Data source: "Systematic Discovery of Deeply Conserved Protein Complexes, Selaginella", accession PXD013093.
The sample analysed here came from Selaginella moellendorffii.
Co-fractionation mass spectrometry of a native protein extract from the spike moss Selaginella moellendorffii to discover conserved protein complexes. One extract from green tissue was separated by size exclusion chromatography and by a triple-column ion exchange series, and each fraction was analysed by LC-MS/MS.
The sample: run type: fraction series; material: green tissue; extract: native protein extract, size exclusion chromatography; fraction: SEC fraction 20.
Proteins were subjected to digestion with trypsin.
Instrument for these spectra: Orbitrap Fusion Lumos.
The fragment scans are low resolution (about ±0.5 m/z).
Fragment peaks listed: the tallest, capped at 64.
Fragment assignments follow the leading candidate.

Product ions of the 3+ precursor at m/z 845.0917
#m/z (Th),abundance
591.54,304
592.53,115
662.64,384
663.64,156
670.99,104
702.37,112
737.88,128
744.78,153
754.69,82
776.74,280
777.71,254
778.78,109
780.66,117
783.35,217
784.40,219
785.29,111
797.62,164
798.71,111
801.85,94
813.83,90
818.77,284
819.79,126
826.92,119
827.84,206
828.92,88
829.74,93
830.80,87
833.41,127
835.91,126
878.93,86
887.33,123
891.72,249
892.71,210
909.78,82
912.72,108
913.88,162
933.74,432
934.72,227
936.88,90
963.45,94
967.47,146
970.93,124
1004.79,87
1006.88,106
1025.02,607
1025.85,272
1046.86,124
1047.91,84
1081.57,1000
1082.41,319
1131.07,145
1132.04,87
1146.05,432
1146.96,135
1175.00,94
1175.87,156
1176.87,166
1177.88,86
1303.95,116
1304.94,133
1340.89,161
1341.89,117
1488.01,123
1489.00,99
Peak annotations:
- 591.54: y5
- 662.64: y6
- 818.77: y8
- 933.74: y9
- 1046.86: y10
- 909.78: y17^2
- 967.47: y18^2
- 1131.07: y21^2
- 1340.89: b13
- 670.99: b13^2
- 744.78: b14^2
- 887.33: b17^2
- 936.88: b18^2
- 1146.05: b22^2
- 1175.87: y11-H2O
- 1176.87: y11-NH3
- 592.53: y5+i
- 663.64: y6+i
- 819.79: y8+i
- 934.72: y9+i
- 1047.91: y10+i
- 1177.88: y11-NH3+i
- 1341.89: b13+i
Likeliest peptide: DASVLDDDSHTIAFIDGVAPLHPK (0.90)
Modifications: none
Precursor mass error: +1.4 ppm
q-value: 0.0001
Measured neutral mass: 2532.253 Da